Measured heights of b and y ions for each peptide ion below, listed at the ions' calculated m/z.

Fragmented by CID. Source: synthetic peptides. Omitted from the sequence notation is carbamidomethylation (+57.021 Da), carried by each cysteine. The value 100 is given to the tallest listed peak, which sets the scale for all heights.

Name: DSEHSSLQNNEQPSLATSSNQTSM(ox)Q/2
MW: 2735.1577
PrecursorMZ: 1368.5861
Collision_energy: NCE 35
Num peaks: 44
381.144 1 y3
469.168 6 b4
482.192 11 y4
556.200 8 b5
610.250 9 y5
643.232 8 b6
724.293 16 y6
733.811 4 b13 2+
756.316 19 b7
777.327 3 b14 2+
811.325 22 y7
833.869 2 b15 2+
869.387 4 b16 2+
884.374 38 b8
898.357 37 y8
919.911 1 b17 2+
963.427 7 b18 2+
998.417 36 b9
999.405 79 y9
1006.943 7 b19 2+
1063.965 1 b20 2+
1070.442 78 y10
1112.460 38 b10
1127.994 3 b21 2+
1178.518 11 b22 2+
1183.526 23 y11
1222.034 12 b23 2+
1241.503 100 b11
1267.557 8 y23 2+
1270.558 14 y12
1295.552 39 b24 2+
1311.073 7 y24 2+
1369.562 14 b12
1466.614 9 b13
1495.669 35 y14
1553.646 17 b14
1624.712 12 y15
1666.730 82 b15
1737.767 76 b16
1738.755 81 y16
1838.815 32 b17
1852.798 16 y17
1925.847 12 b18
1980.856 9 y18

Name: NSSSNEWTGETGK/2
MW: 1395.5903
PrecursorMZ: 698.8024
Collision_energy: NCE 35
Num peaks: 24
202.082 8 b2
204.134 5 y2
289.114 5 b3
305.182 31 y3
376.146 3 b4
434.225 10 y4
490.189 5 b5
491.246 64 y5
554.749 3 y10 2+
592.294 80 y6
598.265 31 y11 2+
619.232 26 b6
641.781 28 y12 2+
778.373 100 y7
805.311 15 b7
906.359 13 b8
907.416 43 y8
963.380 3 b9
1021.458 39 y9
1092.423 20 b10
1108.491 66 y10
1193.471 11 b11
1195.523 74 y11
1250.492 3 b12

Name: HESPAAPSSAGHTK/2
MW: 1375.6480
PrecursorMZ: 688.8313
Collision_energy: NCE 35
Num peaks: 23
267.109 39 b2
354.141 17 b3
385.219 2 y3
442.241 4 y4
512.265 6 y11 2+
513.278 3 y5
522.231 4 b5
555.781 2 y12 2+
565.255 8 b12 2+
593.268 29 b6
600.310 3 y6
615.779 14 b13 2+
620.302 8 y13 2+
777.353 1 b8
784.395 50 y8
855.432 11 y9
926.469 5 y10
935.422 3 b10
992.443 2 b11
1023.522 88 y11
1110.554 100 y12
1129.502 4 b12
1239.596 10 y13

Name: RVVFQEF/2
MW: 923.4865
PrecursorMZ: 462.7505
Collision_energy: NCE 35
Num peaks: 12
166.086 44 y1
256.177 3 b2
295.129 21 y2
315.690 7 b5 2+
355.245 29 b3
380.211 34 b6 2+
423.187 10 y3
502.314 21 b4
570.256 17 y4
630.372 61 b5
669.324 2 y5
759.415 100 b6